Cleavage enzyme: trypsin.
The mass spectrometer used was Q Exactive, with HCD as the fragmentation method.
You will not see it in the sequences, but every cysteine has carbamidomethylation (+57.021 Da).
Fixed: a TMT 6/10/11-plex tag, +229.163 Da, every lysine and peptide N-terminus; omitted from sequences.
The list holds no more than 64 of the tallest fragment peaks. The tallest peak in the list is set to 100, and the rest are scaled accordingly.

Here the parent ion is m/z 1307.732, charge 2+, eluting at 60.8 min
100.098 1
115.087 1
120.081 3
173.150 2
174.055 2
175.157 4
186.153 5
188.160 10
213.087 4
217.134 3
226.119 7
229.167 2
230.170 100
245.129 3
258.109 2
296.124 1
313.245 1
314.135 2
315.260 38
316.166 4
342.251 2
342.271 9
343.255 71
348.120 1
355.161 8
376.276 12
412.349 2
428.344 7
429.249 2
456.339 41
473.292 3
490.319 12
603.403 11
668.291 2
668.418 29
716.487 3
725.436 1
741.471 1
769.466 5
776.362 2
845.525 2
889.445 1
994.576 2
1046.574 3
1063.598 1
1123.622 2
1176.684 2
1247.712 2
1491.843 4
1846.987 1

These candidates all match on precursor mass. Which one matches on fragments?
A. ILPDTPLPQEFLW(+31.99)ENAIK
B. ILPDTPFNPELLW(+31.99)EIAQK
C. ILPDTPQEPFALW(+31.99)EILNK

C (ILPDTPQEPFALW(+31.99)EILNK). How many b and y ions does each candidate match? 5 for A, 5 for B and 15 for C.

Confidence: 90%
Annotation:
230.170,whole tag
343.255,b1
456.339,b2
315.260,a1
668.418,b4
490.319,y2
376.276,y1
603.403,y3
355.161,PQE internal
226.119,PQ internal
428.344,a2
769.466,b5
1491.843,y10
316.166,PFA internal
213.087,PD internal
716.487,y4
217.134,PF-CO internal
1046.574,y6-NH3
473.292,y2-NH3
120.081,imm(F)
245.129,PF internal
314.135,PDT internal
845.525,y5
776.362,PFALW(+31.99)E internal
429.249,PFAL internal
1123.622,b8
994.576,b7
668.291,PDTPQE internal
1247.712,y8
258.109,QE internal
1176.684,y7
741.471,a5
348.120,W(+31.99)E internal
1063.598,y6
296.124,PDT-H2O internal